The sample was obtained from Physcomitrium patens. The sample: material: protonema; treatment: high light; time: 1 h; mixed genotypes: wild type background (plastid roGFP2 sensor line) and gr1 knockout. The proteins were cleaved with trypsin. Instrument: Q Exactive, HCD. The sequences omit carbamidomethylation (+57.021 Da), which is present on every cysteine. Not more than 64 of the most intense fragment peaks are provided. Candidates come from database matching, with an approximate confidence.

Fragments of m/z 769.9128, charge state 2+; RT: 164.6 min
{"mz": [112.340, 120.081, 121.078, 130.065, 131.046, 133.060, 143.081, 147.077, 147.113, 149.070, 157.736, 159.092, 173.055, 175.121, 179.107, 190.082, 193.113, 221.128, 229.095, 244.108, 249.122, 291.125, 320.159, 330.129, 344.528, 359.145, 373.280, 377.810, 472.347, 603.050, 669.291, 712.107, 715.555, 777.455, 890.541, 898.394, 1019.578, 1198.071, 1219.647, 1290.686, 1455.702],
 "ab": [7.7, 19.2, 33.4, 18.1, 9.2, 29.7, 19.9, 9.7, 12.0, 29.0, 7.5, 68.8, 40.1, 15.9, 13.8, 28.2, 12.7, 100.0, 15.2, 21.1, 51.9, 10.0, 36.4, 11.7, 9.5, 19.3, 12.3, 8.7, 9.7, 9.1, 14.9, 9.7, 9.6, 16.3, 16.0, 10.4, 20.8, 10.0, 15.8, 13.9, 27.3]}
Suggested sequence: TFAAEEISSMVLIK (99%)
Modifications: none
Monoisotopic mass: 1537.8062 Da
Intensity explained: 39%
Bond coverage: 8 of 13
Observed mass: 1537.811 Da
Residues whose order the peaks leave open: T1-F2, A4-E5, S8-M10
Marked peaks:
- y(1), 147.113
- y(3), 373.280
- y(4), 472.347
- y(7), 777.455
- y(8), 890.541
- y(9), 1019.578
- y(11), 1219.647
- y(12), 1290.686
- b(2), 249.122
- b(3), 320.159
- a(2), 221.128
- internal AEE, 330.129
- Imm-F, 120.081